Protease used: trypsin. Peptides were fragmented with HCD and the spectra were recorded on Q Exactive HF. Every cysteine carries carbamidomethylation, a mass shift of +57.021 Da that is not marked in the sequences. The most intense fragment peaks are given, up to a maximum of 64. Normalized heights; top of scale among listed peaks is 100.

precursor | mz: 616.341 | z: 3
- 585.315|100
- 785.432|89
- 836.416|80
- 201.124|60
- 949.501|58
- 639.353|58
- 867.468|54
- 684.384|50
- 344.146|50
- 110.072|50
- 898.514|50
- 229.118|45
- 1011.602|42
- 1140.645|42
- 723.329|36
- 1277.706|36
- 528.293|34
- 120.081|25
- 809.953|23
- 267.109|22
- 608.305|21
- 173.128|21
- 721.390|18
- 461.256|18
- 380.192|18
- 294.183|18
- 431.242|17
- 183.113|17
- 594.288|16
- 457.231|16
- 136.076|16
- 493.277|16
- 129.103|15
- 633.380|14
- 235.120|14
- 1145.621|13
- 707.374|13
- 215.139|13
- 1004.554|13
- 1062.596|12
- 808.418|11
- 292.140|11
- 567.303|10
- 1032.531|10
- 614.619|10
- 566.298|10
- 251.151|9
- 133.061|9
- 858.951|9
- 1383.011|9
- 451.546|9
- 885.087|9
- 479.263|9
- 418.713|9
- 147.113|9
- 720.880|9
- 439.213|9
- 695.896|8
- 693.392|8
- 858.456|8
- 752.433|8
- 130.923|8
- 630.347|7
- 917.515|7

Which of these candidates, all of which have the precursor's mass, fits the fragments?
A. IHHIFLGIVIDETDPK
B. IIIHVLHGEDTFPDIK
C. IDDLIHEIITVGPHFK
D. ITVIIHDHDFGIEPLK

C fits best. Count the b and y ions that match: 3 for A, 2 for B, 23 for C and 3 for D.

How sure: 99%
Fragment ions:
585.315 y5
785.432 y7
836.416 b7
201.124 a2
949.501 b8
639.353 y11++
867.468 y15++
684.384 y6
344.146 b3
110.072 imm H
898.514 y8
229.118 b2
1011.602 y9
1140.645 y10
1277.706 y11
528.293 y4
120.081 imm F
809.953 y14++
267.109 internal HE
380.192 internal IHE
294.183 y2
431.242 y3
457.231 b4
493.277 internal LIHE
129.103 y1-H2O
235.120 internal PH
1145.621 b10-H2O
707.374 b6
215.139 internal IT
808.418 a7
292.140 internal GPH
251.151 internal IH
858.951 y15-NH3++
479.263 internal DLIH
418.713 b7++
147.113 y1
439.213 internal GPHF
695.896 y12++
858.456 y15-H2O++
752.433 y13++
630.347 y11-H2O++